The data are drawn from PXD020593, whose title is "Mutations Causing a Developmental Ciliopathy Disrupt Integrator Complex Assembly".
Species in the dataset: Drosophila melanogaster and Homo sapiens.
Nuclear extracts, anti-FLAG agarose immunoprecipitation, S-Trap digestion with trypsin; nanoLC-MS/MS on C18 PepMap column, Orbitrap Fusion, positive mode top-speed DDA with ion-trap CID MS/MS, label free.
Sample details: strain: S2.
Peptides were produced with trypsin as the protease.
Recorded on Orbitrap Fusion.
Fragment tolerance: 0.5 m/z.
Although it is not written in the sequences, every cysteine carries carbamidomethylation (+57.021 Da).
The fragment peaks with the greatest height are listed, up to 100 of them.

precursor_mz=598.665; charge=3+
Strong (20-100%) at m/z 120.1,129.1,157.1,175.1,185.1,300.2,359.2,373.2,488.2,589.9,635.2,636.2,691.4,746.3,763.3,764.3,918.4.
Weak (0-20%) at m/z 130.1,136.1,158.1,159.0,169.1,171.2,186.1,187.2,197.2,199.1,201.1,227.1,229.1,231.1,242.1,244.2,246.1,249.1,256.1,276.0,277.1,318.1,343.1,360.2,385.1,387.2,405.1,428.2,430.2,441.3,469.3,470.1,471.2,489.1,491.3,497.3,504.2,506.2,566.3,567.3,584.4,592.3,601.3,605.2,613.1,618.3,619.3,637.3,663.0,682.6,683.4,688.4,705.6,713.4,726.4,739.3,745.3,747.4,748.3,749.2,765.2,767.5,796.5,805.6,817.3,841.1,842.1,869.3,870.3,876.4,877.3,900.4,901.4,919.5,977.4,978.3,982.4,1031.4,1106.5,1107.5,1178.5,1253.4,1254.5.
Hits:
- LADIKFETLQFEIAR [99%]
Molecular formula: C83H132N20O24
Theoretical neutral mass: 1792.9723 Da
Share of listed intensity explained: 55%
Cleavages seen: 13 of 14
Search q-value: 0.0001
Taxon: Drosophila melanogaster
Residues the ladder does not order: K5-F6
Peak labels:
120.1  imm. F
157.1  a2 or y1-H2O
175.1  y1
185.1  b2
229.1  y2-NH3
246.1  y2
300.2  b3
318.1  y5²⁺
359.2  y3
360.2  y3 iso1
385.1  a4
470.1  y4-H2O
471.2  y4-NH3
488.2  y4
635.2  y5
636.2  y5 iso1
688.4  b6
691.4  y11²⁺
745.3  y6-H2O
746.3  y6-NH3
747.4  y6-NH3 iso1
763.3  y6
764.3  y6 iso1
796.5  y13-H2O²⁺
805.6  y13²⁺
817.3  b7
841.1  y14²⁺
876.4  y7
900.4  b8-H2O
901.4  b8-H2O iso1
918.4  b8
919.5  b8 iso1
977.4  y8
1031.4  b9
1106.5  y9
1107.5  y9 iso1